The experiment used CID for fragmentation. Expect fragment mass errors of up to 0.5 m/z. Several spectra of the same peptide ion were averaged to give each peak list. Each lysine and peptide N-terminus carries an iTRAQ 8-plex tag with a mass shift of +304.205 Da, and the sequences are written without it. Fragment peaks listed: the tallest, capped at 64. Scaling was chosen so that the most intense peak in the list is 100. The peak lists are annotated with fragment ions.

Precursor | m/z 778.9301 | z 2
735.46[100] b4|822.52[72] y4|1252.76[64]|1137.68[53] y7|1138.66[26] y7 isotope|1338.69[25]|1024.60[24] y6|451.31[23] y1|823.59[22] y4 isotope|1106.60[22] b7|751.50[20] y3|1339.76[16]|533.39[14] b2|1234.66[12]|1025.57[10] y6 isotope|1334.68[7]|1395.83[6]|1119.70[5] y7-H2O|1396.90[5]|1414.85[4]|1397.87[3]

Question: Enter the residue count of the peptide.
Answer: It contains 8 residues.

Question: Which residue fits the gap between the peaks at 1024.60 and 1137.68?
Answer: The difference is 113.08, which corresponds to leucine or isoleucine (L/I), residue mass 113.08.

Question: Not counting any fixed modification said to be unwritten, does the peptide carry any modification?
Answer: No, nothing to report.

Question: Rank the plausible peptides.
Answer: DISDAHYK
Certainty: very high, 99%
Competing matches: none

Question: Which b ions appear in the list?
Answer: b2, b4 and b7.

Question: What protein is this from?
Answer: Glutamine synthetase, chloroplastic/mitochondrial (GLN2, Q43127), residues 228 to 235.